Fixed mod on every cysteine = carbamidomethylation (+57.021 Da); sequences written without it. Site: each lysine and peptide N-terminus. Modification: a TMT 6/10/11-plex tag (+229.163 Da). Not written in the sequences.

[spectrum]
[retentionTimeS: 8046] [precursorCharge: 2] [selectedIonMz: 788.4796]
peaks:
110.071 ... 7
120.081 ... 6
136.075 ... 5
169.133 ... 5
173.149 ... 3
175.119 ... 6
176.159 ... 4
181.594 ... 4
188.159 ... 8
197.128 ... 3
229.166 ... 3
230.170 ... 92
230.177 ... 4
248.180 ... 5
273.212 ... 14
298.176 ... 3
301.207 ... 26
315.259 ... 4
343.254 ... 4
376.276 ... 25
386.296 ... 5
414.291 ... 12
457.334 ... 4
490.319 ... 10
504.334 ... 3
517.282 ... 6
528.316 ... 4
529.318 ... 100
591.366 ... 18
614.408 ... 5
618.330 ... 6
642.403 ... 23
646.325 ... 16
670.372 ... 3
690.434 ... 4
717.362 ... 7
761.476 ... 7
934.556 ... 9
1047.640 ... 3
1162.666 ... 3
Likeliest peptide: AIDIFPVTNK
Assignment confidence: 0.99
PTMs: only the fixed ones; Elemental formula: C68[13C]8H124N14[15N]2O19; Calculated monoisotopic mass: 1574.9438 Da; Mass error: +0.6 ppm; Share of listed intensity explained: 76%; Cleavages seen: 8 of 9; Measured neutral mass: 1574.945 Da; Specificity: one end was not made by the enzyme; Stretches of unproven order: F5-P6
Fragment annotation:
* 529.318 = b3
* 230.170 = tag ion
* 301.207 = b1
* 376.276 = y1
* 642.403 = b4
* 591.366 = y3
* 273.212 = a1
* 414.291 = b2
* 490.319 = y2
* 934.556 = y6
* 120.081 = F immonium
* 386.296 = a2
* 614.408 = a4
* 169.133 = internal-PV-CO
* 690.434 = y4
* 298.176 = internal-PVT
* 1162.666 = y8
* 197.128 = internal-PV
* 1047.640 = y7

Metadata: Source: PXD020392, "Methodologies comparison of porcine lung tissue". This sample is of Sus scrofa domesticus origin. Sample details: material: lung tissue; tmt mix: control and hydrogen sulfide inhalation lung samples; fraction: fraction 4. Proteins were subjected to digestion with trypsin. Fragmentation by HCD; spectra measured on Orbitrap Fusion Lumos.